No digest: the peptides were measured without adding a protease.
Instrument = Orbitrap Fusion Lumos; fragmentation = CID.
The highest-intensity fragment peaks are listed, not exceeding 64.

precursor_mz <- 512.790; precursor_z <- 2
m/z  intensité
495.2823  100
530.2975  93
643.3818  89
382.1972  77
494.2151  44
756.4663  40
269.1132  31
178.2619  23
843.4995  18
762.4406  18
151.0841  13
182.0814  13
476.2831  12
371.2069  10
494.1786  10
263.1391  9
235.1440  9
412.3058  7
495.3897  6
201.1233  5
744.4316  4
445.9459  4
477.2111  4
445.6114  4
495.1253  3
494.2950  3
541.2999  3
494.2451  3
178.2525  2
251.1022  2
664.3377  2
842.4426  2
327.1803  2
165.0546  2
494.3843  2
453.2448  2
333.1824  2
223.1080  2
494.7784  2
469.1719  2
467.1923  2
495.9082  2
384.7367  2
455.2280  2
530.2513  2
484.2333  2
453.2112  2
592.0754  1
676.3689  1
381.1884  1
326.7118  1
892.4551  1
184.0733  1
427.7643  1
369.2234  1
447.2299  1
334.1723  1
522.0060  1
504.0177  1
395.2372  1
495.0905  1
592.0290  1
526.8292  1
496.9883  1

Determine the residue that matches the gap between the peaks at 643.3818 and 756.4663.
Peak-to-peak difference 113.0845; matches leucine or isoleucine (L/I), residue mass 113.0841.

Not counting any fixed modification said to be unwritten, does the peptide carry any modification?
No, there is none to report.

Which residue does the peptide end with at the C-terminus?
Tyrosine, symbol Y.

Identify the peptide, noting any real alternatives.
YVPGLLLSY
Certainty: 0.99
Other possibilities: none in contention

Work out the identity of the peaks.
- y1, 182.0814
- y2, 269.1132
- y3, 382.1972
- y4, 495.2823
- y7, 762.4406
- b2, 263.1391
- b5, 530.2975
- b6, 643.3818
- b7, 756.4663
- b8, 843.4995
- y2-18, 251.1022
- y7-18, 744.4316
- a2, 235.1440
- int(LS), 201.1233

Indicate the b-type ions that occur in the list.
b2, b5, b6, b7 and b8.